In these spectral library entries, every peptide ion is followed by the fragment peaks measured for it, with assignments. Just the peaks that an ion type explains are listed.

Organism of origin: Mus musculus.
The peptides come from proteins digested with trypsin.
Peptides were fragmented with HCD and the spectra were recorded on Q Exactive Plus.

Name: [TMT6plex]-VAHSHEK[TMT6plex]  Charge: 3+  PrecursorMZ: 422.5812
110.071 100 imm(H)
197.103 9 int HS-CO
207.087 7 int HS-H2O
225.097 16 int HS
230.169 51 tag ion
269.170 13 b3 2+
301.242 11 a1
303.680 10 b4-H2O 2+
312.685 6 b4 2+
321.690 33 y3 2+
329.236 29 b1
356.201 5 y4-H2O 2+
365.208 9 y4 2+
372.278 8 a2
376.274 40 y1
400.274 61 b2
416.578 14 p-H2O 3+
445.735 6 b6 2+
487.306 10 y2-H2O
505.315 59 y2
509.337 13 a3
537.332 26 b3
596.367 5 a4
606.353 10 b4-H2O
624.363 11 b4
642.375 10 y3
729.404 5 y4
ID confidence: very strong

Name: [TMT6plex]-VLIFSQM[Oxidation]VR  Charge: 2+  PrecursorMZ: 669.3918
101.071 2 imm(Q)
120.081 6 imm(F)
158.092 5 y1-NH3
175.118 21 y1
230.169 40 tag ion
257.160 4 y2-NH3
274.186 4 y2
301.242 17 a1
329.237 23 b1
414.326 2 a2
442.321 18 b2
527.410 2 a3
555.404 17 b3
572.314 3 y5-CH4SO
637.392 100 p-CH4SO 2+
702.472 9 b4
719.380 5 y6-CH4SO
789.504 5 b5
832.463 6 y7-CH4SO
889.567 3 a6
899.548 3 b6-H2O
917.560 4 b6
945.546 15 y8-CH4SO
1000.600 3 b7-CH4SO
ID confidence: very strong

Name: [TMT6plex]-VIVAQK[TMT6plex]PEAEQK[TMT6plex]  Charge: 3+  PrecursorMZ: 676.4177
230.169 100 tag ion
301.243 12 a1
329.237 22 b1
376.274 16 y1
442.321 16 b2
504.333 7 y2
541.390 9 b3
549.374 9 b6 2+
708.418 6 y8 2+
930.505 18 y6
ID confidence: very strong

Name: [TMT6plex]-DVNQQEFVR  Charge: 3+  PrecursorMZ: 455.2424
101.071 18 imm(Q)
120.081 30 imm(F)
158.092 13 y1-NH3
175.119 67 y1
230.170 32 tag ion
257.160 12 y2-NH3
274.187 32 y2
277.118 6 int EF
345.196 100 b1
416.269 25 a2
421.255 44 y3
444.264 75 b2
530.311 8 a3
532.287 13 y4-H2O
550.297 37 y4
558.307 37 b3
661.327 8 y5-NH3
669.338 6 b4-NH3
678.355 14 y5
686.365 6 b4
ID confidence: very strong

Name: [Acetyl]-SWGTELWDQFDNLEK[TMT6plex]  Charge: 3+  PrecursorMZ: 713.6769
102.055 7 a1
120.081 33 imm(F)
159.091 100 imm(W)
215.138 5 int EL-CO
230.077 5 int DN
230.170 30 tag ion
231.097 7 int TE
243.133 6 int EL
244.092 13 int DQ
298.118 16 b2-H2O
300.170 5 int LW
302.113 6 int WD
373.150 11 b3
376.275 54 y1
456.187 14 b4-H2O
487.307 9 y2-H2O
505.317 56 y2
585.229 10 b5-H2O
618.401 14 y3
732.443 11 y4
847.470 10 y5
994.537 5 y6
ID confidence: very strong

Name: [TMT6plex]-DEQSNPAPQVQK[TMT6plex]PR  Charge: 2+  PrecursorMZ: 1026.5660
175.118 11 y1
230.169 83 tag ion
272.170 41 y2
345.196 84 b1
446.243 35 a2
474.238 69 b2
541.335 18 y7 2+
574.301 25 a3
602.296 51 b3
625.380 22 y9 2+
629.428 17 y3
661.332 19 a4
689.328 47 b4
757.484 16 y4
775.375 37 a5
785.360 18 b5-H2O
786.342 11 b5-NH3
803.369 100 b5
810.497 15 int PQVQK[TMT6plex]
854.466 17 y13 2+
890.980 10 b12 2+
900.421 19 b6
943.464 16 a7
971.458 43 b7
1017.553 16 p-H2O 2+
1018.049 76 p-NH3 2+
1064.638 16 y7-NH3
1081.662 91 y7
1152.700 15 y8
1232.731 15 y9-NH3
1249.752 100 y9
1363.797 19 y10
1450.828 19 y11
1578.880 13 y12
1707.929 18 y13
ID confidence: very strong